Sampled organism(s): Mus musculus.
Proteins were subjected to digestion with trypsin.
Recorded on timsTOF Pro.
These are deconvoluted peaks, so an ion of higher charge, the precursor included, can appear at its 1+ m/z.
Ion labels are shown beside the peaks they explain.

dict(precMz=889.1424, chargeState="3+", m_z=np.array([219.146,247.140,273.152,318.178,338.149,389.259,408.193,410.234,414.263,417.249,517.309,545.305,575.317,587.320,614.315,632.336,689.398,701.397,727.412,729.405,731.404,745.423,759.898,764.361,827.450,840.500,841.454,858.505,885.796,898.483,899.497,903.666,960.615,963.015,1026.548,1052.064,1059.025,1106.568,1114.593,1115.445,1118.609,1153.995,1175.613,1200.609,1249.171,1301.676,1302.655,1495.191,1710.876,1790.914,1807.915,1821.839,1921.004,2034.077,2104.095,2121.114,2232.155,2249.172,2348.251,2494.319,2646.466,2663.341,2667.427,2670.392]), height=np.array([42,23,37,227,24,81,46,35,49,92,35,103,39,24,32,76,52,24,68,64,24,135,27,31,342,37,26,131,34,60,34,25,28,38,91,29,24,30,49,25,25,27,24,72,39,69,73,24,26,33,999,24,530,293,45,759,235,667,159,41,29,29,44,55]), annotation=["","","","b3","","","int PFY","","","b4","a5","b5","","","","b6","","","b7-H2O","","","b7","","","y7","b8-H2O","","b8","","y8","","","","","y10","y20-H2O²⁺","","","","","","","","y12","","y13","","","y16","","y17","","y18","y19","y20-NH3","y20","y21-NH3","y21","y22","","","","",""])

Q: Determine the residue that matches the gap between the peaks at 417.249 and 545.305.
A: gap=128.056; residue=glutamine (Q); residue mass=128.059

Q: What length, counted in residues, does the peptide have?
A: The peptide is 25 residues long.

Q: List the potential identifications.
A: GIFVQSLIPFYVTSSGAAPASFLHR
Confidence: confident, 99%
Other candidates: n/a

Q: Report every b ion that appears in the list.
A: b3, b4, b5, b6, b7 and b8.

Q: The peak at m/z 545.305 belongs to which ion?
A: The identity of the m/z 545.305 peak is b5: the first 5 residues (GIFVQ), charge 1+.

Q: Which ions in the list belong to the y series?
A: y7, y8, y10, y12, y13, y16, y17, y18, y19, y20, y21 and y22.